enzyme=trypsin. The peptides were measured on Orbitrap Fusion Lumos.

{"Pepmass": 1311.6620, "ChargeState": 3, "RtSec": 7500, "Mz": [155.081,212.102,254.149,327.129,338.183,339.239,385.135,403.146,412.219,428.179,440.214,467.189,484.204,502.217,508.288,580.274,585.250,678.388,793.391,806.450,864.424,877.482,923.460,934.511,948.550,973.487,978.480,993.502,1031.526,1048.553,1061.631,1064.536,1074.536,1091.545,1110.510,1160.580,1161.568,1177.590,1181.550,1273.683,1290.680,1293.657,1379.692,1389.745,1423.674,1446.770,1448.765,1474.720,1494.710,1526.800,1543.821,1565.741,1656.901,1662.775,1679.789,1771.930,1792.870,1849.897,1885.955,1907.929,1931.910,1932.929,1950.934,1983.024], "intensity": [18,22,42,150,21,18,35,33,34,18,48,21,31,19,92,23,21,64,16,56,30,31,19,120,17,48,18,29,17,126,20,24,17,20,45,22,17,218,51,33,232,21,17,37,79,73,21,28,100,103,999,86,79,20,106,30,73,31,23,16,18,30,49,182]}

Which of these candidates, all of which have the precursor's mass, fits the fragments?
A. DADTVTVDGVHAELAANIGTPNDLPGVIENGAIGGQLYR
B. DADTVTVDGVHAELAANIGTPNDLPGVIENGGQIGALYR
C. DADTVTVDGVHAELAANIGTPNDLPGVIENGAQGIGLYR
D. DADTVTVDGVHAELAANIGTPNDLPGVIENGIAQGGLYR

Answer: C
Number of matched b and y ions: 25 for A, 24 for B, 27 for C and 25 for D.

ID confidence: 0.99
Peaks accounted for: {"PG internal": 155.08, "PN internal": 212.10, "PGV internal": 254.15, "PND internal": 327.13, "y2": 338.18, "b4-H2O": 385.14, "b4": 403.15, "TPND internal": 428.18, "PNDL internal": 440.21, "b5-H2O": 484.20, "b5": 502.22, "y4": 508.29, "b6-H2O": 585.25, "y6": 678.39, "y7": 806.45, "y8": 877.48, "y9": 934.51, "y10-NH3": 1031.53, "y10": 1048.55, "b11": 1110.51, "y11-NH3": 1160.58, "y11": 1177.59, "b12": 1181.55, "y12": 1290.68, "y13": 1389.75, "b14": 1423.67, "y14": 1446.77, "b15": 1494.71, "y15-NH3": 1526.80, "y15": 1543.82, "b16": 1565.74, "y16": 1656.90, "b17-NH3": 1662.78, "b17": 1679.79, "y17": 1771.93, "b18": 1792.87, "b19": 1849.90, "y18": 1885.96, "b20-H2O": 1932.93, "b20": 1950.93, "y19": 1983.02}